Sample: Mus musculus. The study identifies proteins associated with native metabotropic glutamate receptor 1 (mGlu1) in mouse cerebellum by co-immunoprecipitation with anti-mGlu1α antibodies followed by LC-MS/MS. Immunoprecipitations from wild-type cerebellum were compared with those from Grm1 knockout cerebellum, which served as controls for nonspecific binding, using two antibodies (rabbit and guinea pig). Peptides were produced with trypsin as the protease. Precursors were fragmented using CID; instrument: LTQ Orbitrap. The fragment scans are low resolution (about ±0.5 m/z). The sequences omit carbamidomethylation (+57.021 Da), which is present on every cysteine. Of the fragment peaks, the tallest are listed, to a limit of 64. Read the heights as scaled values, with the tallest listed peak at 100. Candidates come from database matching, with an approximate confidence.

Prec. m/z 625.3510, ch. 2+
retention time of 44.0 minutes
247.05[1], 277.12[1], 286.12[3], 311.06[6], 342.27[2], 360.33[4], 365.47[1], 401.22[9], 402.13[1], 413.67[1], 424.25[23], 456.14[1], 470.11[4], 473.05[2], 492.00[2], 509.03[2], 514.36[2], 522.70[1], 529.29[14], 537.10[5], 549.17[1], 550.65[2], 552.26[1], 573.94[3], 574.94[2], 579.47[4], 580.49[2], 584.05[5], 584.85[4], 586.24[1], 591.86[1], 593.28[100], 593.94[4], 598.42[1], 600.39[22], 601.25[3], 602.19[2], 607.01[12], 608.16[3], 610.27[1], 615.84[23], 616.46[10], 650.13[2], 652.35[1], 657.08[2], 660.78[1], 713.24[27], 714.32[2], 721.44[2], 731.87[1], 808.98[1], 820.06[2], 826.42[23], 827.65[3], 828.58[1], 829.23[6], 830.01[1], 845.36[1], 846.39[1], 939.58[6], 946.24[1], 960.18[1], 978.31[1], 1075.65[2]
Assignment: M(ox)YIIIAKPER (prob. 0.99)
Modifications: oxidation on M1
Intensity explained: 41%
Protein match: Metabotropic glutamate receptor 1 (Grm1, P97772)
Explained peaks:
247.05[1] ?, 277.12[1] ?, 286.12[3] y2-H2O, 311.06[6] b2, 342.27[2] ?, 360.33[4] ?, 365.47[1] ?, 401.22[9] y3, 402.13[1] y3 M+1, 413.67[1] ?, 424.25[23] b3, 456.14[1] ?, 470.11[4] ?, 473.05[2] ?, 492.00[2] ?, 509.03[2] ?, 514.36[2] ?, 522.70[1] ?, 529.29[14] y4, 537.10[5] b4, 549.17[1] ?, 550.65[2] ?, 552.26[1] ?, 573.94[3] ?, 574.94[2] ?, 579.47[4] ?, 580.49[2] ?, 584.05[5] ?, 584.85[4] ?, 586.24[1] ?, 591.86[1] ?, 593.28[100] ?, 593.94[4] ?, 598.42[1] ?, 600.39[22] y5, 601.25[3] y5 M+1, 602.19[2] ?, 607.01[12] ?, 608.16[3] ?, 610.27[1] ?, 615.84[23] ?, 616.46[10] precursor-H2O^2, 650.13[2] ?, 652.35[1] ?, 657.08[2] ?, 660.78[1] ?, 713.24[27] y6, 714.32[2] y6 M+1, 721.44[2] ?, 731.87[1] ?, 808.98[1] ?, 820.06[2] ?, 826.42[23] y7, 827.65[3] ?, 828.58[1] ?, 829.23[6] ?, 830.01[1] ?, 845.36[1] ?, 846.39[1] ?, 939.58[6] y8, 946.24[1] ?, 960.18[1] ?, 978.31[1] ?, 1075.65[2] b9